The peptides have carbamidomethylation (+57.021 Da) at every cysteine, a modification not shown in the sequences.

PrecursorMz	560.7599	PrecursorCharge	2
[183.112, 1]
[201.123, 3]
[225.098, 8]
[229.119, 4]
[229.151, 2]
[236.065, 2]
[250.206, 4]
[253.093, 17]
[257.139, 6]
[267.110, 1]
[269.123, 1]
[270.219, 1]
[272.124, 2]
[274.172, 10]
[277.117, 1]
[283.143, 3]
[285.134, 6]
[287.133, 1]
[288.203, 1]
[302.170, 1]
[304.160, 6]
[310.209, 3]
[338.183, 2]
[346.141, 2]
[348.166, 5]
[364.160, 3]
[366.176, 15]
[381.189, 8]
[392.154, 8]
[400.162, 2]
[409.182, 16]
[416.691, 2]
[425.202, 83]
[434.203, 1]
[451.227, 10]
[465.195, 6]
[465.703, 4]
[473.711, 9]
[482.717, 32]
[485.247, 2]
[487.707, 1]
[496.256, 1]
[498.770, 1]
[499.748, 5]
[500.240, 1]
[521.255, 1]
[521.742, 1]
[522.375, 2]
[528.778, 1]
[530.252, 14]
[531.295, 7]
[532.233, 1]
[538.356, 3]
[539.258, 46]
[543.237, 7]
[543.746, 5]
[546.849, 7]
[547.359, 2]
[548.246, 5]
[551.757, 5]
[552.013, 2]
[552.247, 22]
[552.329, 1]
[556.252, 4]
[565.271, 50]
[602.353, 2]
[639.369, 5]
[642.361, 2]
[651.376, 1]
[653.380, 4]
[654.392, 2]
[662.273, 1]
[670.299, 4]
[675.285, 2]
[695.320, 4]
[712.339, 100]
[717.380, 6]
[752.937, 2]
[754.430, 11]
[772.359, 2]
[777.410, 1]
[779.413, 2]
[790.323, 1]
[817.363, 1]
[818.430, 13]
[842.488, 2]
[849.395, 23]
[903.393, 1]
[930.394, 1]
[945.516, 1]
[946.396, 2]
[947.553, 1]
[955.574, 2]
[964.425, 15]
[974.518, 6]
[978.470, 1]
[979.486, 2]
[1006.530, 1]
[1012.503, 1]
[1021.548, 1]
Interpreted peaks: 712.339 -> y5; 425.202 -> y6^2; 565.271 -> y4; 482.717 -> y7^2; 849.395 -> y6; 552.247 -> precursor-NH3^2; 253.093 -> internal DH; 409.182 -> b3; 964.425 -> y7; 451.227 -> y3; 473.711 -> b7^2; 381.189 -> a3; 225.098 -> internal DH-CO; 304.160 -> y2; 465.195 -> b7-NH3^2; 285.134 -> internal HF; 257.139 -> internal HF-CO; 548.246 -> y4-NH3; 551.757 -> precursor-H2O^2; 348.166 -> y5-NH3^2; 695.320 -> y5-NH3; 670.299 -> b5; 556.252 -> b4; 283.143 -> y4^2; 400.162 -> internal DHF; 272.124 -> b2; 416.691 -> y6-NH3^2; 946.396 -> b7; 434.203 -> y3-NH3; 287.133 -> y2-NH3; 277.117 -> internal FE; 817.363 -> b6
Plausible peptides:
1) [Carbamyl]-LDHFNFER - near certain, 99%
Monoisotopic mass: 1119.5098 Da
Precursor mass error: -4.0 ppm
Intensity explained: 64%
Species: Homo sapiens
Residues the ladder does not order: none

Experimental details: Source organism: Homo sapiens. Recorded for this sample: strain: BT-474; material: cultured breast cancer cells; extract: full proteome, hydrophilic strong anion exchange fractionation; fraction: 15. Proteolytic enzyme: trypsin. Ions fragmented via HCD.